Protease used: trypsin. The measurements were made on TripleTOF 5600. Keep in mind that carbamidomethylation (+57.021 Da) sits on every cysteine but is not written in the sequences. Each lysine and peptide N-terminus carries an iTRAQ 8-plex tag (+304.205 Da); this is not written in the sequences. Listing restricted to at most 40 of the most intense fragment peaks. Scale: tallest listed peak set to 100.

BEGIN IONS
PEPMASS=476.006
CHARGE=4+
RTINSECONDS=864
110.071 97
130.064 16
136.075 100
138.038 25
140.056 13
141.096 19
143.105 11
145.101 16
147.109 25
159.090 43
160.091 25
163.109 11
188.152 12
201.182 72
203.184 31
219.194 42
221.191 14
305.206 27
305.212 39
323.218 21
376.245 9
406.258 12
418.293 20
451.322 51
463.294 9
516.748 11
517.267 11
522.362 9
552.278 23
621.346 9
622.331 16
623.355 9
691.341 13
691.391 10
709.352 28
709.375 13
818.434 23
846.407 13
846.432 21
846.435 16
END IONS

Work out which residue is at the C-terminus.
Lysine (K).

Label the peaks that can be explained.
451.322 → y1 +K
522.362 → y2 +A
406.258 → b1 +T
622.331 → b3 +TD
709.375 → b4 +S
846.432 → b5 +H
516.748 → b6^2+ +W
552.278 → b7^2+ +A
818.434 → a5
110.071 → imm. H
136.075 → imm. Y
159.090 → imm. W
305.212 → tag ion

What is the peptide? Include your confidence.
TTDSHWALYAK
Posterior probability: 99%